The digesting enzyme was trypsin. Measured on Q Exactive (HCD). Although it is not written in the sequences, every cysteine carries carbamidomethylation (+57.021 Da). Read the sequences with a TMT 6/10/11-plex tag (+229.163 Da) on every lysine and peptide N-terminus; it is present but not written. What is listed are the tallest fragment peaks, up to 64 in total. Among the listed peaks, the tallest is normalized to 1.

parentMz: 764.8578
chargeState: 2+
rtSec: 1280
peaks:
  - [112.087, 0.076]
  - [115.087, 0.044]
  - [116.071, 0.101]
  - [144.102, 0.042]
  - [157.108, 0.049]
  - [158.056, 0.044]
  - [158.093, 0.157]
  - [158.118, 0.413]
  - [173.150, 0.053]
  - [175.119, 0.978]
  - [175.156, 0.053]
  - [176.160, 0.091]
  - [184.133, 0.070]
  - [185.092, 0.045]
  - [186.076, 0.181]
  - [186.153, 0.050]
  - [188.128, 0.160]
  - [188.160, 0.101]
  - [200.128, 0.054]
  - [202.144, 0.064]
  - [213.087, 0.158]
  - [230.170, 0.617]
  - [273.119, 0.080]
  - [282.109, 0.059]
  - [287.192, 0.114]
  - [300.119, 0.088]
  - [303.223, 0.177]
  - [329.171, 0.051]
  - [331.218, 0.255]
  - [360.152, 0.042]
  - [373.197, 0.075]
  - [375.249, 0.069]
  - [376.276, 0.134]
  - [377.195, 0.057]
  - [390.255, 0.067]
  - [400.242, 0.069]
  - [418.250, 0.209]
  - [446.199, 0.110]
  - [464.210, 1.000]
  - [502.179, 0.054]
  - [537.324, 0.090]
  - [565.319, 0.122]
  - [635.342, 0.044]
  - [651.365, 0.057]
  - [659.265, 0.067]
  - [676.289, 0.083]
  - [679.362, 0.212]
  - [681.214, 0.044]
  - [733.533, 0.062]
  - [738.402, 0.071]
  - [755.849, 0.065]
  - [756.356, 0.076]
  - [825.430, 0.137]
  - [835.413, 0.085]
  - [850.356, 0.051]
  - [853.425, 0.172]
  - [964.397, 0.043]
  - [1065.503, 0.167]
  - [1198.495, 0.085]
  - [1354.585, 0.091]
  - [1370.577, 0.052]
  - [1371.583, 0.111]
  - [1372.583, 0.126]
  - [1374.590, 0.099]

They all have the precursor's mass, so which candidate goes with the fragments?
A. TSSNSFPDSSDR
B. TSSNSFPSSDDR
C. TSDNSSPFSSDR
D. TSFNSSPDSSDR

TSFNSSPDSSDR, option D.

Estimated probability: 99%
Peak labels:
Imm-R-NH3 112.09
y_1-H2O 157.11
y_1-NH3 158.09
y_1 175.12
internal SP 185.09
internal PD 213.09
tag ion 230.17
y_2-NH3 273.12
internal SPD-H2O 282.11
internal SPD 300.12
a_1 303.22
b_1 331.22
y_3-NH3 360.15
a_2 390.26
b_2-H2O 400.24
b_2 418.25
y_4-H2O 446.20
y_4 464.21
internal PDSSD 502.18
a_3 537.32
b_3 565.32
a_4 651.37
y_6-NH3 659.27
y_6 676.29
b_4 679.36
p-H2O++ 755.85
p-H2O++ isotope 756.36
a_6 825.43
b_6-H2O 835.41
y_8 850.36
b_6 853.43
y_9 964.40
b_8 1065.50
y_11 1198.50
b_11 1354.59